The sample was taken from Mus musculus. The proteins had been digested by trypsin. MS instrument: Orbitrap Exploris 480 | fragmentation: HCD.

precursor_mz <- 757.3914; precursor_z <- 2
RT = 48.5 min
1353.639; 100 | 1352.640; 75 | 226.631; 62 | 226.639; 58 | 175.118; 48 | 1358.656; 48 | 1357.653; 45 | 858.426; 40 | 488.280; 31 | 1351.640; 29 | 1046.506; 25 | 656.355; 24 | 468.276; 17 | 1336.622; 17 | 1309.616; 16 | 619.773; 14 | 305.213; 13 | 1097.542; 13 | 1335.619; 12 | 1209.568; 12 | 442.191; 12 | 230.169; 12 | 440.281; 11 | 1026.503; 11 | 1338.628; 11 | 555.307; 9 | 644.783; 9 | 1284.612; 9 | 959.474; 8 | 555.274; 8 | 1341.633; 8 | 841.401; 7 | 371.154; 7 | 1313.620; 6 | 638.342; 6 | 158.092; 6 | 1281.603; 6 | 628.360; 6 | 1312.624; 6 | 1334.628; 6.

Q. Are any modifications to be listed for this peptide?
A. Yes, the peptide bears a TMTpro tag on the N-terminus.

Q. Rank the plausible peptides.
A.
  (+304.21)-YSTPSGEALER - 99%

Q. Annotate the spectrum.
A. 158.092 y1-NH3, 175.118 y1, 305.213 intact tag, 371.154 PSGE internal, 440.281 a1, 442.191 PSGEA internal, 468.276 b1, 488.280 y4, 555.274 PSGEAL internal, 555.307 b2, 628.360 a3, 638.342 b3-H2O, 656.355 b3, 841.401 y8-NH3, 858.426 y8, 959.474 y9, 1026.503 b7, 1046.506 y10, 1097.542 b8

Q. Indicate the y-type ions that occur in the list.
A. y1, y4, y8, y9 and y10.

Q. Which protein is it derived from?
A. Isoform 3 of Titin (Ttn, A2ASS6-3), residues 4933 to 4943.

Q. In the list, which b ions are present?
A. b1, b2, b3, b7 and b8.